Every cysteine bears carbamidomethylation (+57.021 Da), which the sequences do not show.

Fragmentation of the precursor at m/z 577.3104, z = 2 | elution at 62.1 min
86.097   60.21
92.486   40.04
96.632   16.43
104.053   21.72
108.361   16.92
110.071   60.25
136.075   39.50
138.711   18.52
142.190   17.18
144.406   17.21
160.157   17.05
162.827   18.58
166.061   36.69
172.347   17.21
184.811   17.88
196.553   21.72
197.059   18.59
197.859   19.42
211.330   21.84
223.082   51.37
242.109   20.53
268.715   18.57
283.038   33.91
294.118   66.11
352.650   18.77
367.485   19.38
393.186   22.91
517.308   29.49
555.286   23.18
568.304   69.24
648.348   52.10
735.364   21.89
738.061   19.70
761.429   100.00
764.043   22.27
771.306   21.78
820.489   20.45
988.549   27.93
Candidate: (fo)-HGAVIMTGIAR 85%
Formula: C49H84N16O14S | Theoretical neutral mass: 1152.6074 Da | Explained intensity: 52% | Bonds covered: 6 of 10 | Protein: Hemoglobin subunit alpha-B-like (LOC115576217, A0A671UGD7) | Location: 61-71 | Measured neutral mass: 1152.606 Da
Fragment matches:
86.097   60.21 "imm(L/I)"
92.486   40.04 "unassigned"
96.632   16.43 "unassigned"
104.053   21.72 "imm(M)"
108.361   16.92 "unassigned"
110.071   60.25 "imm(H)"
136.075   39.50 "unassigned"
138.711   18.52 "unassigned"
142.190   17.18 "unassigned"
144.406   17.21 "unassigned"
160.157   17.05 "unassigned"
162.827   18.58 "unassigned"
166.061   36.69 "b1"
172.347   17.21 "unassigned"
184.811   17.88 "unassigned"
196.553   21.72 "unassigned"
197.059   18.59 "unassigned"
197.859   19.42 "unassigned"
211.330   21.84 "unassigned"
223.082   51.37 "b2"
242.109   20.53 "unassigned"
268.715   18.57 "unassigned"
283.038   33.91 "unassigned"
294.118   66.11 "b3"
352.650   18.77 "unassigned"
367.485   19.38 "unassigned"
393.186   22.91 "b4"
517.308   29.49 "y5"
555.286   23.18 "unassigned"
568.304   69.24 "precursor-18^2"
648.348   52.10 "y6"
735.364   21.89 "unassigned"
738.061   19.70 "unassigned"
761.429   100.00 "y7"
764.043   22.27 "unassigned"
771.306   21.78 "unassigned"
820.489   20.45 "unassigned"
988.549   27.93 "y10"

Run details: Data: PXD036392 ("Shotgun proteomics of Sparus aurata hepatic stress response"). Sample origin: Sparus aurata. Sample conditions: material: liver; trial: overcrowding; time: 54 days. Digestion of the proteins employed trypsin. The instrument in this experiment was Q Exactive.